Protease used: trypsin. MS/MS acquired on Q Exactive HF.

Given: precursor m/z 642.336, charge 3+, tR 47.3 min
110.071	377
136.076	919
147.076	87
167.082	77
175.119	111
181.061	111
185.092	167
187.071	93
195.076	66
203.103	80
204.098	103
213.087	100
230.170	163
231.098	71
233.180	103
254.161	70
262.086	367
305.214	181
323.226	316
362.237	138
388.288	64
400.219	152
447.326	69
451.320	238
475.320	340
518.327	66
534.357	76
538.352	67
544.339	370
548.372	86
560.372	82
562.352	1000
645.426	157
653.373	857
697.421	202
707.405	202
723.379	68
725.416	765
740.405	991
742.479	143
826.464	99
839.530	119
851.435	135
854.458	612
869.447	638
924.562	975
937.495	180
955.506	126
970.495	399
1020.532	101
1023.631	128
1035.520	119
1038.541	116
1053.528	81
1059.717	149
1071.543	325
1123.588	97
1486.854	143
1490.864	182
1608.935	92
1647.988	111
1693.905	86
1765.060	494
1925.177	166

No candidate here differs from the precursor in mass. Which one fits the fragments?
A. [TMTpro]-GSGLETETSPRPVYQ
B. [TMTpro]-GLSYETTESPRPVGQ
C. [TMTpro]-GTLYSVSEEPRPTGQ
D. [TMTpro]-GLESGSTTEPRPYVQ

Select B ([TMTpro]-GLSYETTESPRPVGQ). Looking at matched b and y ions, we get 2 for A, 14 for B, 4 for C and 3 for D.

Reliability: near certain
Peak assignments: {"y1+": 147.076, "y2+": 204.098, "y4+": 400.219, "y6+": 653.373, "y7+": 740.405, "y8+": 869.447, "y9+": 970.495, "y10+": 1071.543, "b1+": 362.237, "b2+": 475.320, "b3+": 562.352, "b4+": 725.416, "b5+": 854.458, "b6+": 955.506, "y2-NH3+": 187.071, "y7-NH3+": 723.379, "y8-H2O+": 851.435, "y10-H2O+": 1053.528, "b3-H2O+": 544.339, "b4-H2O+": 707.405, "b6-H2O+": 937.495, "b7-H2O+": 1038.541, "a2+": 447.326, "a3+": 534.357, "a4+": 697.421, "a5+": 826.464, "internal SP-H2O": 167.082, "internal SP": 185.092, "internal TT": 203.103, "internal ET-H2O": 213.087, "internal ET": 231.098, "internal PR": 254.161, "imm. Y": 136.076, "cleaved tag": 305.214}